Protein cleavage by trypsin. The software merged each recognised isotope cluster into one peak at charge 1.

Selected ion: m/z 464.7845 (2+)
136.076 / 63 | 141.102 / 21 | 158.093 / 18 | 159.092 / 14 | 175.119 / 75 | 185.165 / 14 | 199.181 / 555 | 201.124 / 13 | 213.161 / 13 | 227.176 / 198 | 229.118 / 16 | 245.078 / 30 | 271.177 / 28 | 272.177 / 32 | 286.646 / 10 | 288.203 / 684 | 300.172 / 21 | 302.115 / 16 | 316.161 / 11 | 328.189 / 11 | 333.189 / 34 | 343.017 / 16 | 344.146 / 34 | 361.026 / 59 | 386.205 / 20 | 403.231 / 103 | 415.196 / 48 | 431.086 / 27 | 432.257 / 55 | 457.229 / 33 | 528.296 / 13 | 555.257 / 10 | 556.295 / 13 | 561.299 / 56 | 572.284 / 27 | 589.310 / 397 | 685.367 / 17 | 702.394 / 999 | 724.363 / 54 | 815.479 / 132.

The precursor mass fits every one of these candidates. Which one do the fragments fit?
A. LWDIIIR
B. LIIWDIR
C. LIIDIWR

Answer: B
Series b and y, matched ions: 5 for A, 7 for B and 5 for C.

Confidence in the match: probable, 95%
What each peak is: y(1)-NH3 (158.093), immonium W (159.092), y(1) (175.119), a(2) (199.181), int(DI-CO) (201.124), b(2) (227.176), int(DI) (229.118), y(2)-NH3 (271.177), int(IW-CO) (272.177), y(4)-NH3++ (286.646), y(2) (288.203), int(IW) (300.172), int(WD) (302.115), y(3)-NH3 (386.205), y(3) (403.231), int(IWD) (415.196), y(4)-NH3 (572.284), y(4) (589.310), y(5)-NH3 (685.367), y(5) (702.394), y(6) (815.479)